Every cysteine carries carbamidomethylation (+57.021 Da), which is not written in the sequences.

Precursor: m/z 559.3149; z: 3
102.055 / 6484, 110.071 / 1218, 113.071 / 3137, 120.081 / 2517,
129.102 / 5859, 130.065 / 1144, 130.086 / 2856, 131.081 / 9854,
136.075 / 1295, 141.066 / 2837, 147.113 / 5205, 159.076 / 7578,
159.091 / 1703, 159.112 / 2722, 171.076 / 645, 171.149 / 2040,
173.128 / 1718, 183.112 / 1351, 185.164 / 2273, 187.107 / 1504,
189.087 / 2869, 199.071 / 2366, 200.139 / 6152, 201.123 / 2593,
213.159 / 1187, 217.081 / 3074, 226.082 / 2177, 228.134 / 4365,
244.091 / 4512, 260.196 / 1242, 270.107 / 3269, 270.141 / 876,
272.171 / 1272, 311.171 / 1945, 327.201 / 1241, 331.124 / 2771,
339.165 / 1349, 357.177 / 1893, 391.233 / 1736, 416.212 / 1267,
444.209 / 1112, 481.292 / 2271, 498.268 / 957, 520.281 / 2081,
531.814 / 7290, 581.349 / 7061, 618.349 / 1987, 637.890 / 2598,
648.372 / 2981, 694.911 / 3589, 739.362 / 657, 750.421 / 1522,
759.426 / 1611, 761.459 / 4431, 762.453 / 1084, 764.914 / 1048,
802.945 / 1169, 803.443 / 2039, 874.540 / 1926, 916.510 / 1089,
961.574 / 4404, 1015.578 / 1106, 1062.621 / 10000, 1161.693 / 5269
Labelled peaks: 147.113: y1, 260.196: y2, 391.233: y3, 520.281: y4, 648.372: y5, 761.459: y6, 874.540: y7, 961.574: y8, 481.292: y8^2, 1062.621: y9, 531.814: y9^2, 1161.693: y10, 581.349: y10^2, 637.890: y11^2, 694.911: y12^2, 759.426: y13^2, 802.945: y14^2, 159.076: b2, 129.102: y1-H2O, 130.086: y1-NH3, 750.421: y13-H2O^2, 141.066: b2-H2O, 270.107: b3-H2O, 131.081: a2, 171.076: internal-TS-H2O, 173.128: internal-VT-CO, 183.112: internal-VT-H2O, 185.164: internal-IV-CO, 189.087: internal-TS, 199.071: internal-SE-H2O, 200.139: internal-NI-CO, 201.123: internal-VT, 213.159: internal-IV, 217.081: internal-SE, 226.082: internal-EN-H2O, 228.134: internal-NI, 244.091: internal-EN, 327.201: internal-NIV, 331.124: internal-SEN, 339.165: internal-ENI-H2O, 357.177: internal-ENI, 444.209: internal-SENI, 102.055: E immonium, 803.443: y14^2 iso1
Interpretation: ASENIVTSILKEMLK - almost certain
PTMs: none
Theoretical neutral mass: 1674.9226 Da

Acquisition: Biological source: Homo sapiens. Sample details: material: ejaculated spermatozoa. The protease used was trypsin. Method used for fragmentation: HCD.